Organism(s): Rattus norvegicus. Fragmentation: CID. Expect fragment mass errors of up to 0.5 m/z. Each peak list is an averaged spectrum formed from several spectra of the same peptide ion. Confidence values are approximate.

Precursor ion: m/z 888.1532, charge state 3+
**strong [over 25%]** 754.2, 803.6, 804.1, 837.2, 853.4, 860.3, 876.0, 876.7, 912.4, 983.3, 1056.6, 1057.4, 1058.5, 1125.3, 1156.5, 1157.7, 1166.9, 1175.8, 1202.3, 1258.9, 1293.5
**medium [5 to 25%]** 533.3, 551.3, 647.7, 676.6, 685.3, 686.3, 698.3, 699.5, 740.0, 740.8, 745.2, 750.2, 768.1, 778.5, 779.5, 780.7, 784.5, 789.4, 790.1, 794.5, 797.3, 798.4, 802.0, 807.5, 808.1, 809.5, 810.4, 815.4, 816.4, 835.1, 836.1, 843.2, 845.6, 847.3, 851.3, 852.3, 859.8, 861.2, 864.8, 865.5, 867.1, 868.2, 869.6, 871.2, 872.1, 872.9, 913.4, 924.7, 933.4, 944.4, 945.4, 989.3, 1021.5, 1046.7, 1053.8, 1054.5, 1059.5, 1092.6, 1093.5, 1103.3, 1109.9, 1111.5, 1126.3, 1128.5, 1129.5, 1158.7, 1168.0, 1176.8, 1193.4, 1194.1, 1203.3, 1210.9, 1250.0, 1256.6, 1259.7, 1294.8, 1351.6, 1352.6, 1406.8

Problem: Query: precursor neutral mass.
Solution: 2661.438 Da, where the mass equals 3 times (m/z − 1.00728).

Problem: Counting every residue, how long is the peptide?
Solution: Residues: 24.

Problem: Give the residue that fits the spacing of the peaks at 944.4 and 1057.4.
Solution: Subtraction gives 113.0, which matches the residue mass of leucine or isoleucine (L/I) (113.1).

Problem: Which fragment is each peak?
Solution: 1057.4 -> y9; 876.0 -> y15++; 1202.3 -> b22++; 1056.6 -> y18++; 803.6 -> b15++; 1125.3 -> y19++; 1058.5 -> y9 isotope; 983.3 -> y17++; 754.2 -> b14++; 1156.5 -> y10; 1166.9 -> b21++; 912.4 -> b9; 1258.9 -> b23++; 860.3 -> b16++; 1157.7 -> y10 isotope; 1175.8 -> y20++; 1293.5 -> y11; 1109.9 -> b20++; 944.4 -> y8; 797.3 -> b8; 698.3 -> b7; 768.1 -> y13++; 1128.5 -> b11; 913.4 -> b9 isotope; 815.4 -> y7; 933.4 -> y16++; 1129.5 -> b11 isotope; 685.3 -> b13++; 945.4 -> y8 isotope; 798.4 -> b8 isotope; 1406.8 -> y12; 816.4 -> y7 isotope; 1256.6 -> b12

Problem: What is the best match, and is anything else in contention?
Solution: AGIATHFVDSEKLHVLEEELLALK (prob. 0.99)